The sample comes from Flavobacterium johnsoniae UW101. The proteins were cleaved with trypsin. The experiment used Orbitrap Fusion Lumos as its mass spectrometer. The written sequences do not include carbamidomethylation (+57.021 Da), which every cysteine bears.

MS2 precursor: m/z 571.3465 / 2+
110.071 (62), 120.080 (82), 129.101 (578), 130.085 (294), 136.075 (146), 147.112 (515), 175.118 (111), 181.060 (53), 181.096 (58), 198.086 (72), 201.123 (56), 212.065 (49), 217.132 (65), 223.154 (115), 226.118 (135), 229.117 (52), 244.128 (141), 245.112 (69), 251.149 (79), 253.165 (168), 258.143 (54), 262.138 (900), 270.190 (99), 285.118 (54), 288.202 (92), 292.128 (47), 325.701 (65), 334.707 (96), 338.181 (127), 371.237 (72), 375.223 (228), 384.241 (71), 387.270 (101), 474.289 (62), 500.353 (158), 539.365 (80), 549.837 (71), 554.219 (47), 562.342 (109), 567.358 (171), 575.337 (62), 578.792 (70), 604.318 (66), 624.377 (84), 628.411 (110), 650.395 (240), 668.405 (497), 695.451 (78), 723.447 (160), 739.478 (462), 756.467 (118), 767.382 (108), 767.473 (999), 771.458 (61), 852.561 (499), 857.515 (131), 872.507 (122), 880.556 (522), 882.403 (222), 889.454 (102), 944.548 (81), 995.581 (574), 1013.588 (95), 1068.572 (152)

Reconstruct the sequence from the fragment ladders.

The 2+ precursor at m/z 571.3465 corresponds to a neutral mass of 1140.678 Da.

y series, C-terminal residue first, counted from water plus a proton (19.018):
y1 147.112: +128.094 = K
y2 262.138: +115.026 = D
y3 375.223: +113.085 = L/I
y4 474.289: +99.066 = V
y5 575.337: +101.048 = T
y7 771.458: +196.121 = possibly P + V
y8 872.507: +101.049 = T
Remaining mass between the last y ion and MH+: 269.18 = possibly L/I + R

The b-ion series, read from the N-terminus, with a start of 1.007 (one proton):
b2 270.190: +269.183 = possibly L/I + R
b3 371.237: +101.047 = T
b5 567.358: +196.121 = possibly P + V
b6 668.405: +101.047 = T
b7 767.473: +99.068 = V
b8 880.556: +113.083 = L/I
b9 995.581: +115.025 = D
Delta mass, final b ion to full peptide (MH+ minus water): 128.09 = K

So far the sequence reads <269.183>T<196.121>TVLDK, with masses in place of the unread parts. L stands for leucine or isoleucine, which have the same mass.

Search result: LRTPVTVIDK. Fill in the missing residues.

The gap of 269.183 is LR, calculated 269.185.
The gap of 196.121 is PV, calculated 196.121.
The peptide's calculated mass is 1140.687 Da.

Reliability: secure
Assigned peaks:
147.112 → y1
262.138 → y2
375.223 → y3
474.289 → y4
575.337 → y5
771.458 → y7
872.507 → y8
270.190 → b2
371.237 → b3
567.358 → b5
668.405 → b6
334.707 → b6²⁺
767.473 → b7
384.241 → b7²⁺
880.556 → b8
995.581 → b9
129.101 → y1-H2O
130.085 → y1-NH3
244.128 → y2-H2O
245.112 → y2-NH3
253.165 → b2-NH3
650.395 → b6-H2O
325.701 → b6-H2O²⁺
539.365 → a5
739.478 → a7
852.561 → a8
562.342 → prec-H2O²⁺
201.123 → int VT
229.117 → int ID